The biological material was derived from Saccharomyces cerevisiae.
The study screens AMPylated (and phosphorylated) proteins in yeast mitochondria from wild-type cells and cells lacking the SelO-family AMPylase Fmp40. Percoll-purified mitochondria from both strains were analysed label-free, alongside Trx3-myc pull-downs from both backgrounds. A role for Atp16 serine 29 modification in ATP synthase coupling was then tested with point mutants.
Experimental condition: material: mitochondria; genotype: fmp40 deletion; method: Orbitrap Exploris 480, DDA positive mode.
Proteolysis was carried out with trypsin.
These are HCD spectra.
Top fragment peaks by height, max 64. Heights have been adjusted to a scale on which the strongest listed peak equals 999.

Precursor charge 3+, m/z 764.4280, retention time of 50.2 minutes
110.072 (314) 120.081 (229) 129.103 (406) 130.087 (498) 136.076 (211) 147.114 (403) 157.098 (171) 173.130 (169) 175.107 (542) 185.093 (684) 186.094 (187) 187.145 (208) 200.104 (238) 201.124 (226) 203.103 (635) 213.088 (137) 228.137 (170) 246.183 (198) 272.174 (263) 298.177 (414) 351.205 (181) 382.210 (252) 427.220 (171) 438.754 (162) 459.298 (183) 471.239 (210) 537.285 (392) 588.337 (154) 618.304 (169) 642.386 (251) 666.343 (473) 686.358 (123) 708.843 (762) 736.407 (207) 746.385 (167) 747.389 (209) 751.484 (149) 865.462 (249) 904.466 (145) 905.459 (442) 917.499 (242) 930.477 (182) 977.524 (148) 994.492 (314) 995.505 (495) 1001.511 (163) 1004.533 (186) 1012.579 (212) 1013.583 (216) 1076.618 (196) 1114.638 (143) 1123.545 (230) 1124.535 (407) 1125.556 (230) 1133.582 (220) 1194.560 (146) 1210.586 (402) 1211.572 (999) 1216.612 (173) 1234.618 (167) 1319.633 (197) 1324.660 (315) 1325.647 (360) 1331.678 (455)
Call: LSPPRPLSEVVAQSTSPPTSLK (prob. 85%); other (prob. 15%)
Theoretical neutral mass: 2290.2533 Da; Mass error: +3.9 ppm; Intensity explained: 17%; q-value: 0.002; From protein: ATP-dependent RNA helicase MRH4, mitochondrial (MRH4, P53166); Location: 436-457; Taxon: Saccharomyces cerevisiae; Neutral mass: 2290.262 Da; Residues whose order the peaks leave open: L1-S2, P4-V10, V11-Q13, S14-S16, P17-L21
Peak labels:
147.11,y1
642.39,y6
917.50,y9
201.12,b2
298.18,b3
1076.62,b10
129.10,y1-H2O
130.09,y1-NH3
865.46,b17-NH3(2+)
173.13,a2